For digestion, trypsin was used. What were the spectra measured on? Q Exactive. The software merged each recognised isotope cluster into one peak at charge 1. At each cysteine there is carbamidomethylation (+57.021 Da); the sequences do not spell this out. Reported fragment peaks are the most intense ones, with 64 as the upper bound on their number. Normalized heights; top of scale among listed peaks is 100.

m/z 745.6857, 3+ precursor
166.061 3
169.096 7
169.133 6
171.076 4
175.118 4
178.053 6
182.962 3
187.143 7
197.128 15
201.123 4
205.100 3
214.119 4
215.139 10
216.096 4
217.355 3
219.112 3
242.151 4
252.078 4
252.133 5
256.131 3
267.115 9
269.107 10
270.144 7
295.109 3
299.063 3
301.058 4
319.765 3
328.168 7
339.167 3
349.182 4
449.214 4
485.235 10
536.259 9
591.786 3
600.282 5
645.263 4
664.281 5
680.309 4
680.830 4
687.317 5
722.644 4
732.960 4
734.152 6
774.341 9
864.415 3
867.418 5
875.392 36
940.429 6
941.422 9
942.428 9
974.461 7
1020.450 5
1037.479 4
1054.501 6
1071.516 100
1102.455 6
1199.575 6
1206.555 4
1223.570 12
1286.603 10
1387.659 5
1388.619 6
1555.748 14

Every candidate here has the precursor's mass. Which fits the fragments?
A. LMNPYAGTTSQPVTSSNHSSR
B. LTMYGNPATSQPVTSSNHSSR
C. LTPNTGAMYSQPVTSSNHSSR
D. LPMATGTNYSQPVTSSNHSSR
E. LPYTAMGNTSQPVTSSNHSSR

B: LTMYGNPATSQPVTSSNHSSR. Matched b and y fragment ions: 12 for A, 15 for B, 12 for C, 11 for D and 12 for E.

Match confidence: 0.99
Assignments: 169.096 [int. PA], 175.118 [y(1)+], 187.143 [a(2)+], 197.128 [b(2)-H2O+], 201.123 [int. VT], 215.139 [b(2)+], 216.096 [int. SQ], 252.133 [int. PAT-H2O], 267.115 [int. MY-CO], 270.144 [int. PAT], 295.109 [int. MY], 328.168 [b(3)-H2O+], 349.182 [y(3)+], 485.235 [int. PATSQ], 536.259 [y(10)++], 600.282 [y(5)+], 680.309 [b(6)+], 687.317 [y(6)+], 774.341 [y(7)+], 875.392 [y(8)+], 974.461 [y(9)+], 1054.501 [y(10)-NH3+], 1071.516 [y(10)+], 1199.575 [y(11)+], 1286.603 [y(12)+], 1387.659 [y(13)+], 1555.748 [y(15)+]